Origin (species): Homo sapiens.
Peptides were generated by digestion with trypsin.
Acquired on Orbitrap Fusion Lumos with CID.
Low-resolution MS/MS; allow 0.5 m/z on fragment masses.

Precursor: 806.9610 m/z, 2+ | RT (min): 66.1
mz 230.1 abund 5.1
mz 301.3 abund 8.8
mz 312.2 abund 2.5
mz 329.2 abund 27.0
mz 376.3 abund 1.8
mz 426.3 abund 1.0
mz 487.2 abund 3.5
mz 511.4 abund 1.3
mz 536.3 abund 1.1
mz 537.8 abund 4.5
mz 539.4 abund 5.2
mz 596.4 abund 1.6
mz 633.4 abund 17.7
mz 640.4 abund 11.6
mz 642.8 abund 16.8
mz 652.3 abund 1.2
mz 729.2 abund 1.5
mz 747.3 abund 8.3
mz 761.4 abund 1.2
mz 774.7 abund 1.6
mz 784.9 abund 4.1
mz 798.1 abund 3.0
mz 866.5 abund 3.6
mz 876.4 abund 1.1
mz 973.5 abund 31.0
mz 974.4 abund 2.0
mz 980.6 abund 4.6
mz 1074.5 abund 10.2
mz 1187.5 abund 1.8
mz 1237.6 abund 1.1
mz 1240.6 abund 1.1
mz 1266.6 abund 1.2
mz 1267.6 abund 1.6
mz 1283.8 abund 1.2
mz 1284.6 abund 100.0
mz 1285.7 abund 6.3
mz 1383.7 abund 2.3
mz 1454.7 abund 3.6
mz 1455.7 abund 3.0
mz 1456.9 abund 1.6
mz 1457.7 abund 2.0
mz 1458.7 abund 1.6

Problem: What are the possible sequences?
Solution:
1) [+229.1629]-VPITPENPC[+57.0215]K[+229.1629] (0.99)

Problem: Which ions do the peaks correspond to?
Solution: 376.3 -> y_1; 536.3 -> y_2; 633.4 -> y_3; 747.3 -> y_4; 973.5 -> y_6; 487.2 -> y_6++; 1074.5 -> y_7; 537.8 -> y_7++; 1284.6 -> y_9; 642.8 -> y_9++; 329.2 -> b_1; 426.3 -> b_2; 539.4 -> b_3; 640.4 -> b_4; 866.5 -> b_6; 980.6 -> b_7; 1237.6 -> b_9; 301.3 -> a_1; 511.4 -> a_3; 798.1 -> p-H2O++; 974.4 -> y_6 13C; 1285.7 -> y_9 13C

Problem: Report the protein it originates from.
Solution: ORC ubiquitin ligase 1 (OBI1, Q5W0B1), residues 57 to 66.

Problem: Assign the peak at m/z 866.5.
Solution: The peak at m/z 866.5 belongs to b_6, i.e. the first 6 residues (VPITPE), charge 1+.

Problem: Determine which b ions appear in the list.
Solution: b1, b2, b3, b4, b6, b7 and b9.

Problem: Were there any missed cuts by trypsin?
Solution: No missed cleavages.